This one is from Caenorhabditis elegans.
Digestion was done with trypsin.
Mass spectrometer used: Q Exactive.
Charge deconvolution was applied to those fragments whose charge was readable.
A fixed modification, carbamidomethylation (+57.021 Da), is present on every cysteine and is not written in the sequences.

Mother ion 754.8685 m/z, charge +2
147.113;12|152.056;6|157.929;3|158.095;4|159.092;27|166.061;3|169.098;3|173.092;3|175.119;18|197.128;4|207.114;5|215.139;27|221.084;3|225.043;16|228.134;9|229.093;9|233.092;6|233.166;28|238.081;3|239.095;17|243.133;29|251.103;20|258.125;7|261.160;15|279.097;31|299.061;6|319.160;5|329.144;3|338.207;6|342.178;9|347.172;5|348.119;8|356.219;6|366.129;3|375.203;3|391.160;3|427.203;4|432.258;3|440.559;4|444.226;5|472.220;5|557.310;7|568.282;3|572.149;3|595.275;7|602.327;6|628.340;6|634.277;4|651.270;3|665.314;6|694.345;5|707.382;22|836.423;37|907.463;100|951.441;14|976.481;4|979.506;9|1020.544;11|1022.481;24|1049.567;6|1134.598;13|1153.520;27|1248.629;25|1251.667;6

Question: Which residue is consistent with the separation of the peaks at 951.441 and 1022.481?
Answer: gap=71.040; residue=alanine (A); residue mass=71.037

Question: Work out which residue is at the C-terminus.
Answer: The residue is lysine (K).

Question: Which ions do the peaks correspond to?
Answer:
- 147.113: y1
- 215.139: a2
- 243.133: b2
- 319.160: y3
- 329.144: internal-AEQ
- 338.207: b3-H2O
- 356.219: b3
- 375.203: internal-QVF
- 595.275: y5
- 694.345: y6
- 951.441: y8
- 1022.481: y9
- 1153.520: y10

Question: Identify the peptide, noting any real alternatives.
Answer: ELLMAEQVFEGDK
Assignment confidence: very high
Competing matches: none

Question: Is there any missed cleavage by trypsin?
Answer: Missed cleavages: none.

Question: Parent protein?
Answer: Structural maintenance of chromosomes protein 1 (him-1, O01789), residues 402 to 414.

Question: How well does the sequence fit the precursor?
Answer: Theoretical m/z = 754.8687, thus error = -0.3 ppm.